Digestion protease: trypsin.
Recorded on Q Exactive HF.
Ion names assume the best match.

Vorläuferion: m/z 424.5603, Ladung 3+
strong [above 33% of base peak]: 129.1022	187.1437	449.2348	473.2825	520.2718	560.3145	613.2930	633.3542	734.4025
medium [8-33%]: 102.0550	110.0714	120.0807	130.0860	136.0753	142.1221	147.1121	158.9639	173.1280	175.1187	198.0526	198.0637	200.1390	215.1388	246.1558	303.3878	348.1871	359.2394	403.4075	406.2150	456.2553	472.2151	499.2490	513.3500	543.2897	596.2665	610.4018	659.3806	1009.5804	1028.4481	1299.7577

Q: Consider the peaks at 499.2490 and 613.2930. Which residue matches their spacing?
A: Taking the difference yields 114.0440, in agreement with asparagine (N), residue mass 114.0429.

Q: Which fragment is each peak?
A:
- 175.1187: y1 +R
- 246.1558: y2 +A
- 359.2394: y3 +I
- 473.2825: y4 +N
- 560.3145: y5 +S
- 659.3806: y6 +V
- 499.2490: b5
- 613.2930: b6 +N
- 456.2553: y4-NH3
- 543.2897: y5-NH3
- 596.2665: b6-NH3
- 102.0550: immonium E

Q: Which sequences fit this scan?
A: {"KSGPENVSNIAR": "99%"}

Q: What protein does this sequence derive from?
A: Putative talin (G4V654), residues 2578 to 2589 (not unique: other genes encoding it, 3).

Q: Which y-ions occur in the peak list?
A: y1, y2, y3, y4, y5 and y6.